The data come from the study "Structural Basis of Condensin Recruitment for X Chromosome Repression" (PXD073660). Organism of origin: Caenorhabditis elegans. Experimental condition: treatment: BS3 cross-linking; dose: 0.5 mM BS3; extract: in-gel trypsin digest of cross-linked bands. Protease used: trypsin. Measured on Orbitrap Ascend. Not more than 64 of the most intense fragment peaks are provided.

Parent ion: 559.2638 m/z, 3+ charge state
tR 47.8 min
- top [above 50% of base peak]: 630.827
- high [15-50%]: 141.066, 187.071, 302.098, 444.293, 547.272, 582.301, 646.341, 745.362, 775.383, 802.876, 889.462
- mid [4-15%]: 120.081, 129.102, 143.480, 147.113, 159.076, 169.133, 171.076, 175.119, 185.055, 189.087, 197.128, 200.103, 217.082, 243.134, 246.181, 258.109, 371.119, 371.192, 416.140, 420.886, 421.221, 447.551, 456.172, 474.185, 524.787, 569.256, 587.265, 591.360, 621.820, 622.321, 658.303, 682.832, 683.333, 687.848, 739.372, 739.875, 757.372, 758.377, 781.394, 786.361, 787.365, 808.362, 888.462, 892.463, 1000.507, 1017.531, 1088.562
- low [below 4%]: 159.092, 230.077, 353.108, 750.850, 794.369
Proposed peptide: ADDNPDRDWFGVIR [0.99]
Formula: C73H106N22O24
Intensity explained: 50%
Protein's organism: Caenorhabditis elegans
Matched peaks: 630.83 [y10++], 745.36 [y12++], 582.30 [y9++], 444.29 [y4], 802.88 [y13++], 187.07 [b2], 302.10 [b3], 687.85 [y11++], 524.79 [y8++], 591.36 [y5], 159.08 [a2], 622.32 [y10-H2O++ 13C], 120.08 [immonium F], 175.12 [y1], 621.82 [y10-H2O++], 416.14 [b4], 892.46 [y7], 794.37 [y13-NH3++], 159.09 [immonium W], 230.08 [int(DN)]
Further peaks fit a co-eluting peptide: SEADALAQLEVGEDVK [z=3] - 147.11 [y1], 217.08 [b2], 246.18 [y2], 474.19 [b5], 547.27 [y5], 587.27 [b6], 646.34 [y6], 658.30 [b7], 775.38 [y7], 786.36 [b8], 888.46 [y8]